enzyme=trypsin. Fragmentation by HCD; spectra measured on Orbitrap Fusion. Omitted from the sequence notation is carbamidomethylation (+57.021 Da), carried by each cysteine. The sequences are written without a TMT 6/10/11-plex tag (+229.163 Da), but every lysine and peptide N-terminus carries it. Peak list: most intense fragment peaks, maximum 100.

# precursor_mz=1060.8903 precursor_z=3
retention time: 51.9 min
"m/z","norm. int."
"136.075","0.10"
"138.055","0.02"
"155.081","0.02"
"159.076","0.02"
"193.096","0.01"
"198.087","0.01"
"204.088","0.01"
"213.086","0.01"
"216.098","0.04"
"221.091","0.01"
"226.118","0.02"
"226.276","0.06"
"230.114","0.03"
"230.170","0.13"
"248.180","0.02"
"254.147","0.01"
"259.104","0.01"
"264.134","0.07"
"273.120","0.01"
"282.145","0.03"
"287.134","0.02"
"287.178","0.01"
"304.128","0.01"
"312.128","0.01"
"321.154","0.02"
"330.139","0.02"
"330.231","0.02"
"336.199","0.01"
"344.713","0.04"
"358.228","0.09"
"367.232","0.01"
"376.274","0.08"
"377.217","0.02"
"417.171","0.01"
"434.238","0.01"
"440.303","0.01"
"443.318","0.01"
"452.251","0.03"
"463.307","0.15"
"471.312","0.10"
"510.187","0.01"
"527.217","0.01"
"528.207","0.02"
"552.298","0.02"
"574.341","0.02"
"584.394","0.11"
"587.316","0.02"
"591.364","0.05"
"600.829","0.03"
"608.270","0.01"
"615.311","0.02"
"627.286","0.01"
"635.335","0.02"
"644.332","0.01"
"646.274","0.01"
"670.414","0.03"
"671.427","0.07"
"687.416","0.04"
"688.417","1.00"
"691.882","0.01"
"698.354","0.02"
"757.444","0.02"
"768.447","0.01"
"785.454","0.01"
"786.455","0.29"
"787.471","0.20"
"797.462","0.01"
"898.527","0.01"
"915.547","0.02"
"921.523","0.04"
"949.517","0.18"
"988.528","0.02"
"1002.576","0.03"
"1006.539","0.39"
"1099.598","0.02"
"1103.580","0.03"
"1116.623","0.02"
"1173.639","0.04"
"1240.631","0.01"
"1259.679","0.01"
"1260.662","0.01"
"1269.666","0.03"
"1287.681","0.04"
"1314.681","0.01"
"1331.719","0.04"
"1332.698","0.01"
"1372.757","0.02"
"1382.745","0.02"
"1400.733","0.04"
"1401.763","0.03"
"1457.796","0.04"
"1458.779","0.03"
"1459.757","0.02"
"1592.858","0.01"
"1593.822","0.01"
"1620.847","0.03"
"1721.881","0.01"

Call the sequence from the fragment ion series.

The precursor ion at m/z 1060.8903 carries charge 3+, so its neutral mass is 3179.649 Da.

y-ion series, C-terminus onward, starting at 19.018 (water plus a proton):
y1 376.274: +357.256 = K(+229.16)
y2 463.307: +87.033 = S
y3 591.364: +128.057 = Q
y4 688.417: +97.053 = P
y6 915.547: +227.130 = possibly A + R, or L/I + N, or Q + V
y7 1002.576: +87.029 = S
y8 1116.623: +114.047 = N
y9 1173.639: +57.016 = G
y11 1331.719: +158.080 = possibly A + S, or G + T
Interval from the last y ion to the full peptide (MH+): 1848.94 = a gap of unknown composition

The b-ion series, read from the N-terminus, with a start of 1.007 (one proton):
b1 358.228: +357.221 = Q with the terminal +229.16
b2 471.312: +113.084 = L/I
b3 584.394: +113.082 = L/I
b4 671.427: +87.033 = S
b5 786.455: +115.028 = D
b6 949.517: +163.062 = Y
b7 1006.539: +57.022 = G
b8 1103.580: +97.041 = P
b10 1287.681: +184.101 = possibly P + S
b12 1457.796: +170.115 = possibly A + V, or G + L/I
b13 1620.847: +163.051 = Y
b14 1721.881: +101.034 = T

The complement of y 1331.719 lies 128.06 from b 1721.881: Q

Reading, N- to C-terminus: QLLSDYGP<184.101><170.115>YTQ<158.080>GNS<227.130>PQSK (unresolved stretches are given as masses). Mass does not tell L from I, so L stands for either.

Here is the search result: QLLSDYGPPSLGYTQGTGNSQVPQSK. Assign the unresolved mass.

184.101: PS, 184.085 by calculation
170.115: LG, 170.106 by calculation
158.080: GT, 158.069 by calculation
227.130: QV, 227.127 by calculation
Whole peptide: calculated 3179.650 Da, measured 3179.649.

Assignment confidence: 0.99
Peak annotations:
ion	m/z
y4	688.417
b7	1006.539
b5	786.455
b6	949.517
y2	463.307
cleaved tag	230.170
b3	584.394
imm(Y)	136.075
b2	471.312
b1	358.228
y1	376.274
b4	671.427
internal-PPS-H2O	264.134
y3	591.364
b10	1287.681
a6	921.523
y9	1173.639
b12	1457.796
y11	1331.719
internal-SQ	216.098
y4++	344.713
internal-PPS	282.145
y7	1002.576
b8	1103.580
internal-PPSLG	452.251
b10-H2O	1269.666
y4-H2O	670.414
internal-TQ	230.114
b13	1620.847
internal-PQ	226.118
y3-NH3	574.341
b7-H2O	988.528
internal-TQG	287.134
internal-NSQ	330.139
internal-PPSLGY	615.311
internal-GT	159.076
y6	915.547
y12	1459.757
y8	1116.623
b11-H2O	1382.745
a1	330.231
internal-GP	155.081
y9++	587.316
y8-NH3	1099.598
internal-SQ-H2O	198.087
y11-NH3	1314.681
y6-NH3	898.527
y4-NH3++	336.199
a2	443.318
internal-YG-CO	193.096
internal-TGN	273.120
internal-GNS	259.104
a13	1592.858
a10	1259.679
internal-NSQ-H2O	312.128
b5-H2O	768.447
internal-YG	221.091
b14	1721.881
y3-H2O++	287.178